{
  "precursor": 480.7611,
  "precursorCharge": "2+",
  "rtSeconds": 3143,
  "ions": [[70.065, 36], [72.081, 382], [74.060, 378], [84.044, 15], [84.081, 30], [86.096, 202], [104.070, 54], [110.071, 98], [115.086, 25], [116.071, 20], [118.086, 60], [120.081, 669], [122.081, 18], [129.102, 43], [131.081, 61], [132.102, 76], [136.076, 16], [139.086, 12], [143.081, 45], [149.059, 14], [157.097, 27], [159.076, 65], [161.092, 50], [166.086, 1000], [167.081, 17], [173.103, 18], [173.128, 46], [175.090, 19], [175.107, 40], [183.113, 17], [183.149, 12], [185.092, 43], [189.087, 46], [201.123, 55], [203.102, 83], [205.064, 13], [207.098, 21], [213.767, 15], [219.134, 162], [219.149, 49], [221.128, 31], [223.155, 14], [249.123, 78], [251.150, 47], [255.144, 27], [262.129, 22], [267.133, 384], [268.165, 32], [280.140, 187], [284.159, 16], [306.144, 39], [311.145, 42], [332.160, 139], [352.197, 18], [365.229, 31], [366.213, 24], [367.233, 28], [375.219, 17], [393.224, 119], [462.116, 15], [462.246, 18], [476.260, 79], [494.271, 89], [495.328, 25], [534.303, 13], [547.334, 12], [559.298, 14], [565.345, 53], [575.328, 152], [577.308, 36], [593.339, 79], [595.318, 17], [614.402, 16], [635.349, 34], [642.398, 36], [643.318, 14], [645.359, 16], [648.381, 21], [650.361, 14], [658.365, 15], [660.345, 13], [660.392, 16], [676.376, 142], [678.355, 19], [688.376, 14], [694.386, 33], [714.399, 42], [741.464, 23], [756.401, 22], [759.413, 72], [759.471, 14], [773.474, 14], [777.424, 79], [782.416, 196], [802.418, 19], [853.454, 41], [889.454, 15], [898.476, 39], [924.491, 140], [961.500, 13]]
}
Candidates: {"AAIHTSLTF": 0.90, "AAHITSLTF": 0.10}
Chemical formula: C44H69N11O13
Calculated mass: 959.5076 Da
Intensity explained: 53%
Cleavages seen: 5 of 8
From protein: Olfactory receptor 10S1 (OR10S1, Q8NGN2)
Position in protein: 170-178
Precursor neutral mass: 959.508 Da
Assignments under the best match:
y1 166.086
y2 267.133
b2 143.081
b4 393.224
b5 494.271
b7 694.386
y2-H2O 249.123
b5-H2O 476.260
b7-H2O 676.376
b8-H2O 777.424
a2 115.086
a4 365.229
int. TS-CO 161.092
int. SL-CO 173.128
int. SL-H2O 183.113
int. TS 189.087
int. SL 201.123
int. IH-CO 223.155
int. IH 251.150
int. IHT 352.197
immonium T 74.060
immonium L/I 86.096
immonium H 110.071
immonium F 120.081

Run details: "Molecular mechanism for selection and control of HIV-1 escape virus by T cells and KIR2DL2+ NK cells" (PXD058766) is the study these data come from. Species in the dataset: Homo sapiens and Human immunodeficiency virus 1. Experimental condition: strain: CD4.221-C*12:02; material: B lymphoblastoid cells; treatment: HIV-1 NL4-3 infection; genotype: virus wild type; time: 3 days post infection; extract: HLA class I peptides (W6/32 immunoprecipitation); fraction: odd fraction pool. No protease digestion was performed before the peptides were measured. The instrument was Q Exactive HF.